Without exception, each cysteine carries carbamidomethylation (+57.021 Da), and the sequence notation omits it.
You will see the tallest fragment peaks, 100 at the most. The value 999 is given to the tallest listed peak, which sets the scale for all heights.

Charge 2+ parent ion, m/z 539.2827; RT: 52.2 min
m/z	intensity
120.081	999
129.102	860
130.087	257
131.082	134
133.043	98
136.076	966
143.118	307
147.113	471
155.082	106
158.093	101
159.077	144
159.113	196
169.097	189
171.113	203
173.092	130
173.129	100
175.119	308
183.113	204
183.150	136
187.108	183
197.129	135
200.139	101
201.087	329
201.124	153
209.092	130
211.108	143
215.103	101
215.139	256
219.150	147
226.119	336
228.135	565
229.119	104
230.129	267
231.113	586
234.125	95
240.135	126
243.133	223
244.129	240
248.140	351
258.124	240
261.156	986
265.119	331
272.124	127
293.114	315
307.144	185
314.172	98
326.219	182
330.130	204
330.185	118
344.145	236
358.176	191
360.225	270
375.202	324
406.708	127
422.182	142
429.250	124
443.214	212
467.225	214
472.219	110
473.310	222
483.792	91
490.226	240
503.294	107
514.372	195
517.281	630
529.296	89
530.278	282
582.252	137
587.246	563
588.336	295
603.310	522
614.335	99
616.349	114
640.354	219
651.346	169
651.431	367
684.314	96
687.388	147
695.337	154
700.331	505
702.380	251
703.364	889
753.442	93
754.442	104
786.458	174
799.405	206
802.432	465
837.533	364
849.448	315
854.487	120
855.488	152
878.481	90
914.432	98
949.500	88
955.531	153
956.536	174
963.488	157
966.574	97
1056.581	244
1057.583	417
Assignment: IN(deam)FVIDNNK
Confidence: 50%
Other candidates: INFVIDNNK as its M+1 isotope (prob. 45%)
From protein: Cold shock domain-containing protein E1 (CSDE1, O75534)
Species: Homo sapiens
Precursor neutral mass: 1076.551 Da
Marked peaks for the first candidate:
| m/z | ion |
|---|---|
| 120.081 | immonium F |
| 261.156 | y2 |
| 703.364 | b6 |
| 129.102 | y1-18 |
| 603.310 | y5 |
| 147.113 | y1 |
| 375.202 | y3 |
| 849.448 | y7 |
| 588.336 | b5 |
| 530.278 | parent-18^2 |
| 130.087 | y1-17 |
| 702.380 | y6 |
| 244.129 | y2-17 |
| 490.226 | y4 |
| 799.405 | b7-18 |
| 358.176 | b3-18 |
| 201.124 | a2 |
| 211.108 | b2-18 |
| 472.219 | y4-18 |
| 229.119 | b2 |
| 914.432 | b8-17 |

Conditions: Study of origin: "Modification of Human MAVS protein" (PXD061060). Sample from Homo sapiens. The sample: strain: HEK293; material: immunoprecipitated MAVS protein gel band; genotype: MAVS overexpression (plasmid transfection); time: 24 h after transfection; extract: MAVS immunoprecipitation, in-gel trypsin digest. Protein cleavage by trypsin. Instrument = Orbitrap Exploris 480; fragmentation = HCD.